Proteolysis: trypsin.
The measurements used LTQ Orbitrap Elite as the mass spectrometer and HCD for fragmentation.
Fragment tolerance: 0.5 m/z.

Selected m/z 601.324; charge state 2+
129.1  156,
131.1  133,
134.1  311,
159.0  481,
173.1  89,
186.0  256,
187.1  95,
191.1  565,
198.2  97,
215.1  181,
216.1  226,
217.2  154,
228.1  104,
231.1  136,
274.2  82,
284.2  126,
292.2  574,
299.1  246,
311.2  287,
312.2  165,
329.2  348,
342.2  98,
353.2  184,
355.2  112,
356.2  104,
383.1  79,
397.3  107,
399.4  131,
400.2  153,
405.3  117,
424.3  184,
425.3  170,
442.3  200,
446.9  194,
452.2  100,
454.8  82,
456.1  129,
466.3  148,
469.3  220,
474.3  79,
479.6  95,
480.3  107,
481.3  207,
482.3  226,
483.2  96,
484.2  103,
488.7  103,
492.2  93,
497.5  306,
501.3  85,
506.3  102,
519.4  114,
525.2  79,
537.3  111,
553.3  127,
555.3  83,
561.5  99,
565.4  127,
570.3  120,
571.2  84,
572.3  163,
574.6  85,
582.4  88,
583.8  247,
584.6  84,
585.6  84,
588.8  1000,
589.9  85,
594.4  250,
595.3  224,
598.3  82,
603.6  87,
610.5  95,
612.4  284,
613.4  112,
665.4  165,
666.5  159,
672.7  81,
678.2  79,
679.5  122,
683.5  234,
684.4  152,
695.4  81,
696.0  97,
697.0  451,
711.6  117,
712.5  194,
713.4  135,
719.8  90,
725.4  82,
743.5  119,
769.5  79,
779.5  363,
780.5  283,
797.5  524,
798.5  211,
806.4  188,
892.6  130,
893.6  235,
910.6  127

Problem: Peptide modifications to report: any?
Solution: The answer is no.

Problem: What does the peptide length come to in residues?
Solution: 12 residues in total.

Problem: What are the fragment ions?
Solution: 134.1 = y1; 191.1 = y2; 292.2 = y3; 405.3 = y4; 519.4 = y5; 216.1 = b2; 329.2 = b3; 442.3 = b4; 612.4 = b6; 683.5 = b7; 797.5 = b8; 910.6 = b9; 173.1 = y2-H2O; 274.2 = y3-H2O; 501.3 = y5-H2O; 572.3 = y6-H2O; 198.2 = b2-H2O; 311.2 = b3-H2O; 424.3 = b4-H2O; 481.3 = b5-H2O; 482.3 = b5-NH3; 594.4 = b6-H2O; 665.4 = b7-H2O; 779.5 = b8-H2O; 892.6 = b9-H2O; 893.6 = b9-NH3; 769.5 = a8; 483.2 = b5-NH3 13C; 613.4 = b6 13C; 798.5 = b8 13C

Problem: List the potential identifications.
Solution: QSILGLANLTGD
Chance of being right: 99%